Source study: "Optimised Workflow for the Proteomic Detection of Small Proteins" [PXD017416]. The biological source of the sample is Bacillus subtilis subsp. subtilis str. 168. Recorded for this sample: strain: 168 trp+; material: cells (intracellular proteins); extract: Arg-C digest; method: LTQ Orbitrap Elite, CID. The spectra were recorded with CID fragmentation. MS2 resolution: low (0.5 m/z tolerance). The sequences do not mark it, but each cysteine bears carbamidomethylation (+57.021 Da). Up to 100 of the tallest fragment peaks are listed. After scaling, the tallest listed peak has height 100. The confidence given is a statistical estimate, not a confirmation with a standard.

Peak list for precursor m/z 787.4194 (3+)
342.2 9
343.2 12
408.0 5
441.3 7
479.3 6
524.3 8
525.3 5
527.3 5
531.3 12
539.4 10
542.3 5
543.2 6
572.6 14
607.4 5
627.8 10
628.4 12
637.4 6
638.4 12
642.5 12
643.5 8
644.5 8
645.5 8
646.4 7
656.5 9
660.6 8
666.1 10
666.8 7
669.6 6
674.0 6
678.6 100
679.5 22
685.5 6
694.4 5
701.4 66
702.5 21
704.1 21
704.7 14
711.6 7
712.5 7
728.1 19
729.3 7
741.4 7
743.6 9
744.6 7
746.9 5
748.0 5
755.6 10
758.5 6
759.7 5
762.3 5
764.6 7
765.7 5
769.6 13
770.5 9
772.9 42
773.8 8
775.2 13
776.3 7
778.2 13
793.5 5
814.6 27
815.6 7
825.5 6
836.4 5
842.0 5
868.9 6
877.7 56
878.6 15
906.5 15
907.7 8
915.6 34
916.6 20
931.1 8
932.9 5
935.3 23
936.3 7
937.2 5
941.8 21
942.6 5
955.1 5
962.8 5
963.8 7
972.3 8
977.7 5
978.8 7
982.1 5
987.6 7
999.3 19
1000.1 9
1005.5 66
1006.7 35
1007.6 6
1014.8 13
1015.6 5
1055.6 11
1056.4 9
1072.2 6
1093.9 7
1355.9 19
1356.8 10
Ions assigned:
m/z 531.3: y4+
m/z 644.5: y5+ +I
m/z 701.4: y6+ +G
m/z 814.6: y7+ +I
m/z 915.6: y8+ +T
m/z 1014.8: y9+ +V
m/z 572.6: y10++ +E
m/z 1355.9: y12+ +PD
m/z 678.6: y12++
m/z 728.1: y13++ +V
m/z 877.7: y16++ +GEL
m/z 941.8: y17++ +K
m/z 628.4: y17+++
m/z 999.3: y18++ +D
m/z 1055.6: y19++ +I
m/z 479.3: b4+
m/z 607.4: b5+ +K
m/z 793.5: b7+ +GE
m/z 906.5: b8+ +L
m/z 1005.5: b9+ +V
m/z 674.0: b12++ +PDE
m/z 1093.9: b20++
m/z 987.6: b9-H2O+
m/z 702.5: y6+ iso1
m/z 815.6: y7+ iso1
m/z 907.7: b8+ iso1
m/z 916.6: y8+ iso1
m/z 1006.7: b9+ iso1
m/z 1356.8: y12+ iso1
Suggested sequence: SYIDKGELVPDEVTIGIVKER (confident)
Theoretical neutral mass: 2359.2635 Da
Share of listed intensity explained: 52%
Protein match: Adenylate kinase (adk, P16304)
Protein positions: 51-71
Taxon: Bacillus subtilis
Observed mass: 2359.236 Da
Order not shown by the fragments: S1-Y2, G6-E7, P10-D11, V18-E20